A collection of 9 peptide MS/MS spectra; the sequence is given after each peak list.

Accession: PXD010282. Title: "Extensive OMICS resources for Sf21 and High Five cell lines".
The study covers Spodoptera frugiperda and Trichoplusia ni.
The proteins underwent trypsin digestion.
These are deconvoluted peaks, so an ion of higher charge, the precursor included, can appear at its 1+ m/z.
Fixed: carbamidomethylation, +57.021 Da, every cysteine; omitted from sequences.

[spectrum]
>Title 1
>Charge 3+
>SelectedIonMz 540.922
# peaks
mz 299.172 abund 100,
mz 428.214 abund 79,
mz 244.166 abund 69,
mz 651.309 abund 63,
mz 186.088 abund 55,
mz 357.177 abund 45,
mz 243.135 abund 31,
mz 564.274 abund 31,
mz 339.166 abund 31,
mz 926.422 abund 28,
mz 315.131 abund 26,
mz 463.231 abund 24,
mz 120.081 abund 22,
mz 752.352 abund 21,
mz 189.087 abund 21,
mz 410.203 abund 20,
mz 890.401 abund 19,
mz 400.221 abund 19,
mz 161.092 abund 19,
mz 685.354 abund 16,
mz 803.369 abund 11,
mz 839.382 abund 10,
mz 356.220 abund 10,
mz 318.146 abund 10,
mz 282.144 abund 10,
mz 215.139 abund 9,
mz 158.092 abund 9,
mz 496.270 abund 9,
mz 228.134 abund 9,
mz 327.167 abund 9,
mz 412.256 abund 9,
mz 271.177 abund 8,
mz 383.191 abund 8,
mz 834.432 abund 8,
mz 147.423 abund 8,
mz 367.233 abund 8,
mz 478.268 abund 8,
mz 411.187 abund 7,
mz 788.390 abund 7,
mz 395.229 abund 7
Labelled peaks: 463.231 [y4+]; 564.274 [y5+ +T]; 651.309 [y6+ +S]; 752.352 [y7+ +T]; 839.382 [y8+ +S]; 926.422 [y9+ +S]; 189.087 [b2+ +TS]; 158.092 [y1-NH3+]; 411.187 [y8-H2O++]; 318.146 [b3-H2O+]; 161.092 [a2+]; 120.081 [imm. F]
Shortlist:
1. TSFASTVSSTSTSSNR with an M+1 precursor (confidence 90%)

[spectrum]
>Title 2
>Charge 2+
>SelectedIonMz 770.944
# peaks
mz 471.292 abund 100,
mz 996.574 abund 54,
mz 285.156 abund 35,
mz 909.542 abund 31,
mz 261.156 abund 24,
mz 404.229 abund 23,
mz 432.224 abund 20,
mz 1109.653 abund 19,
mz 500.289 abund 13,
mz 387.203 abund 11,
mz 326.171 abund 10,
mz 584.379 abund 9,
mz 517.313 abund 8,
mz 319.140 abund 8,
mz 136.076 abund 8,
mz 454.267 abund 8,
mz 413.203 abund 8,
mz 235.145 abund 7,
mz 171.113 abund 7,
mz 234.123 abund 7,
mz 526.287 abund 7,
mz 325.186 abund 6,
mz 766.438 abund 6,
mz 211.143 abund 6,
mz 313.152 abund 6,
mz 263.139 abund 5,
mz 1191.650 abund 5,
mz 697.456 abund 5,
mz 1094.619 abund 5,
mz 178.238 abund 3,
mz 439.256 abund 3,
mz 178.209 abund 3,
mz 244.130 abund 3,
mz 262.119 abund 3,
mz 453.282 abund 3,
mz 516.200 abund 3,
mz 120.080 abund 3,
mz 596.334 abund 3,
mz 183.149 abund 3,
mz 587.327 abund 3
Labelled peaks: 261.156 [y2+ +NK]; 471.292 [y4+ +PI]; 584.379 [y5+ +L]; 697.456 [y6+ +L]; 909.542 [y8+ +PD]; 996.574 [y9+ +S]; 1109.653 [y10+ +I]; 171.113 [b2+ +LG]; 285.156 [b3+ +N]; 432.224 [b4+ +F]; 244.130 [y2-NH3+]; 453.282 [y4-H2O+]; 454.267 [y4-NH3+]; 404.229 [a4+]; 183.149 [internal-LP-CO]; 211.143 [internal-LP]; 234.123 [internal-NF-CO]; 262.119 [internal-NF]; 319.140 [internal-GNF]; 325.186 [internal-PIN]; 326.171 [internal-PDL]; 413.203 [internal-ISPD]; 439.256 [internal-PDLL]; 120.080 [imm. F]
Shortlist:
1. LGNFISPDLLPINK (confidence 99%)

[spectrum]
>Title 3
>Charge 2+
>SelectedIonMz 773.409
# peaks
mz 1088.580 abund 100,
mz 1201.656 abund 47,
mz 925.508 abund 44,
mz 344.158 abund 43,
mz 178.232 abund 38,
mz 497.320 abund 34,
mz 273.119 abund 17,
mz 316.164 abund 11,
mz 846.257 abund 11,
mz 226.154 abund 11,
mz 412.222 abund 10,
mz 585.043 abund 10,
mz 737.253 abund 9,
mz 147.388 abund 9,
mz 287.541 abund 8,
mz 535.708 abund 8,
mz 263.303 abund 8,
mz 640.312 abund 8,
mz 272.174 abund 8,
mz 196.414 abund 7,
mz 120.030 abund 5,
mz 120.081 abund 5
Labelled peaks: 272.174 [y2+ +PR]; 497.320 [y4+ +PK]; 925.508 [y8+]; 1088.580 [y9+ +Y]; 1201.656 [y10+ +L]; 273.119 [b3+ +SAN]; 344.158 [b4+ +A]; 316.164 [a4+]; 226.154 [internal-PK]
Shortlist:
1. SANALYDEALPKPR with an M+1 precursor (confidence 90%)

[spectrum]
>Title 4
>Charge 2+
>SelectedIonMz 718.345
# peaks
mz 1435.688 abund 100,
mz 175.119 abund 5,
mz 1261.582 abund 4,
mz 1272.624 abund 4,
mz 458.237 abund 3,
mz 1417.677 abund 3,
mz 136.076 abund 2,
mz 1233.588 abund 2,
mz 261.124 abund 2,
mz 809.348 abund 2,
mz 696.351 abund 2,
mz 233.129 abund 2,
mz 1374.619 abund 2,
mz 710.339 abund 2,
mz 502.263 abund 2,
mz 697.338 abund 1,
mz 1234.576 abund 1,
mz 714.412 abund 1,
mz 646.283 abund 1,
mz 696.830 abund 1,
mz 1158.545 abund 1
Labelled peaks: 175.119 [y1+ +R]; 502.263 [y4+ +PTE]; 714.412 [y6+ +IV]; 1272.624 [y10+]; 261.124 [b2+ +YP]; 1261.582 [b10+]; 1158.545 [y9-NH3+]; 233.129 [a2+]; 1233.588 [a10+]; 1435.688 [p+]; 136.076 [imm. Y]
Shortlist:
1. YPYFEIVPTER plus a sodium ion in place of a proton (+21.982 Da), site not determined (confidence 90%)

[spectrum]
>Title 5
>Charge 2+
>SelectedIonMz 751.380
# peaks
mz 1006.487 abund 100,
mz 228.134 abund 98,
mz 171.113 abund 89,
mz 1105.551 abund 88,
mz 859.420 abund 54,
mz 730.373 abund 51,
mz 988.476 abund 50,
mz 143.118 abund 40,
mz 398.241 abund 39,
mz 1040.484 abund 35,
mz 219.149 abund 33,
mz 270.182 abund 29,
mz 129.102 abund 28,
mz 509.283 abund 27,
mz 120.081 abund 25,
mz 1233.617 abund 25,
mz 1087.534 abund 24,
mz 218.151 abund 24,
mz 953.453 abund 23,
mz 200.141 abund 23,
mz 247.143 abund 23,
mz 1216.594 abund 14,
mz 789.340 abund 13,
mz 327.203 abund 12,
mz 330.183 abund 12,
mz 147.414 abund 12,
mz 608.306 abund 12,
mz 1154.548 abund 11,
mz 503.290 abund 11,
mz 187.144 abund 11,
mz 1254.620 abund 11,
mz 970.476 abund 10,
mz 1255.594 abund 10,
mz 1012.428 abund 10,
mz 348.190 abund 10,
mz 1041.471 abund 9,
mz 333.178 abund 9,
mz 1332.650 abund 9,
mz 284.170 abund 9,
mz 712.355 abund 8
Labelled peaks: 284.170 [y2+ +HK]; 509.283 [y4+ +PQ]; 953.453 [y7+ +WEE]; 1040.484 [y8+ +S]; 1254.620 [y10+ +TL]; 247.143 [b2+ +FV]; 348.190 [b3+ +T]; 129.102 [y1-H2O+]; 330.183 [b3-H2O+]; 219.149 [a2+]; 120.081 [imm. F]
Shortlist:
1. FVTLSWEEPQHK with an M+1 precursor (confidence 99%)

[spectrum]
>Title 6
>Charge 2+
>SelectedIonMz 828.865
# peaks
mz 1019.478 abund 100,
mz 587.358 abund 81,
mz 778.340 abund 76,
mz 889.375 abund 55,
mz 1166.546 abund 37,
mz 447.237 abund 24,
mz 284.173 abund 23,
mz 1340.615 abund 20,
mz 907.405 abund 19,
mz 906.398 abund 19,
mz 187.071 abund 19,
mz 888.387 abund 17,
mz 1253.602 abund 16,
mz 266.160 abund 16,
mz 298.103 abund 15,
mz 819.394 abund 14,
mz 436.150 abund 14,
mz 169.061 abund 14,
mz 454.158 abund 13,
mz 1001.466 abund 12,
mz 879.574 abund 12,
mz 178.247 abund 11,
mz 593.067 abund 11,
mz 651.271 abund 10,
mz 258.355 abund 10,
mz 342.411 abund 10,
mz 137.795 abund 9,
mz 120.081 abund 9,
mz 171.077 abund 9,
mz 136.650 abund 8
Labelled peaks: 284.173 [y2+ +HK]; 447.237 [y3+ +Y]; 778.340 [y6+ +SED]; 906.398 [y7+ +Q]; 1019.478 [y8+ +L]; 1166.546 [y9+ +F]; 1340.615 [y11+ +SS]; 187.071 [b2+ +EG]; 266.160 [y2-H2O+]; 888.387 [y7-H2O+]; 889.375 [y7-NH3+]; 1001.466 [y8-H2O+]; 169.061 [b2-H2O+]; 298.103 [b3-H2O+]; 120.081 [imm. F]; 907.405 [y7+ 13C]
Shortlist:
1. EGESSFLQSEDYHK with an M+1 precursor (confidence 99%)

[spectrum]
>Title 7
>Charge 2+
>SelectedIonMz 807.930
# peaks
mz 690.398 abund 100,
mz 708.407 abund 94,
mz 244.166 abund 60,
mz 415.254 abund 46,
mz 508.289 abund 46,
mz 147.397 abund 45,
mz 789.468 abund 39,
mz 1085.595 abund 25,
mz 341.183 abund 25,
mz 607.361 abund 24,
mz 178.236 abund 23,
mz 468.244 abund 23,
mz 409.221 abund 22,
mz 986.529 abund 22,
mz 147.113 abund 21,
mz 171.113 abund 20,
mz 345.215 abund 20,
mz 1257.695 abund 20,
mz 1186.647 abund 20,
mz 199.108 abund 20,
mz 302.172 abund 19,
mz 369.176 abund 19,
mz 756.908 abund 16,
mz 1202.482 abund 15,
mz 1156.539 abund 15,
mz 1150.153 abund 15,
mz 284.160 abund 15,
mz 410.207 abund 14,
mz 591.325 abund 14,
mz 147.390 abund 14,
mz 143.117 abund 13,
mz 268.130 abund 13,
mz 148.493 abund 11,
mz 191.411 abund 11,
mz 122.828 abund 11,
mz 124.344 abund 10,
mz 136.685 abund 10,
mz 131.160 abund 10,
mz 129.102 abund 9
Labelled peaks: 147.113 [y1+ +K]; 244.166 [y2+ +P]; 345.215 [y3+ +T]; 986.529 [y8+]; 1085.595 [y9+ +V]; 1186.647 [y10+ +T]; 1257.695 [y11+ +A]; 756.908 [y14++ +PSA]; 199.108 [b2+ +TP]; 129.102 [y1-H2O+]; 268.130 [b3-H2O+]; 410.207 [b5-H2O+]; 171.113 [a2+]
Shortlist:
1. TPSAATVYDHILTPK with an M+1 precursor (confidence 99%)

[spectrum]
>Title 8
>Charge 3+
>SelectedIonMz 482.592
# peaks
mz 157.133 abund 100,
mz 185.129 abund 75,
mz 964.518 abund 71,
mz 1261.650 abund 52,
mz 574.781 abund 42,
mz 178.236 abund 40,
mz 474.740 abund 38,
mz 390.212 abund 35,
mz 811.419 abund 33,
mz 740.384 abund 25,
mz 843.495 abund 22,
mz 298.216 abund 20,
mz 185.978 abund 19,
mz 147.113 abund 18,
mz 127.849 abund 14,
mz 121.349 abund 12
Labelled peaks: 390.212 [y4+]; 740.384 [y7+ +NVH]; 811.419 [y8+ +A]; 474.740 [y9++ +H]; 574.781 [y11++ +AE]; 1261.650 [y12+ +L]; 185.129 [b2+ +AL]; 298.216 [b3+ +L]; 157.133 [a2+]
Shortlist:
1. ALLAEHANVHSGAR (confidence 90%)

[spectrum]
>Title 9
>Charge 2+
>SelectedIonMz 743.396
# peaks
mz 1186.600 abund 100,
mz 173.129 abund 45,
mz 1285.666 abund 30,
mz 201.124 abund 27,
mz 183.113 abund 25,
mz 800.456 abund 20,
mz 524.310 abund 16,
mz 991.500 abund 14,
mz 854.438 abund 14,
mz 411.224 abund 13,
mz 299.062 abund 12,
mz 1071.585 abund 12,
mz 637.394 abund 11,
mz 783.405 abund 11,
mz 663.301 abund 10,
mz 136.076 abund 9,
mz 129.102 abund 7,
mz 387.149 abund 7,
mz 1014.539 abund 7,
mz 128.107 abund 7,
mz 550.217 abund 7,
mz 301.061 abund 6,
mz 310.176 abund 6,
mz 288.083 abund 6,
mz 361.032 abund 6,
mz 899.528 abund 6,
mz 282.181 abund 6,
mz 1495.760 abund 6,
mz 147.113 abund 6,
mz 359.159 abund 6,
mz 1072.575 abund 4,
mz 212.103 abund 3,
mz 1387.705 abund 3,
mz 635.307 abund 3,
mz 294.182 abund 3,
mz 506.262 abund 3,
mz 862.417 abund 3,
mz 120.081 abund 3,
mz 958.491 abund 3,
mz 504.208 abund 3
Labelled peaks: 147.113 [y1+ +K]; 310.176 [y2+ +Y]; 411.224 [y3+ +T]; 524.310 [y4+ +L]; 637.394 [y5+ +L]; 800.456 [y6+ +Y]; 899.528 [y7+ +V]; 1186.600 [y10+ +N[Deamidated]GD]; 1285.666 [y11+ +V]; 201.124 [b2+ +VT]; 129.102 [y1-H2O+]; 183.113 [b2-H2O+]; 282.181 [b3-H2O+]; 173.129 [a2+]; 288.083 [internal-N[Deamidated]GD]; 387.149 [internal-VN[Deamidated]GD]; 136.076 [imm. Y]
Shortlist:
1. VTVN[Deamidated]GDVYLLTYK (confidence 90%)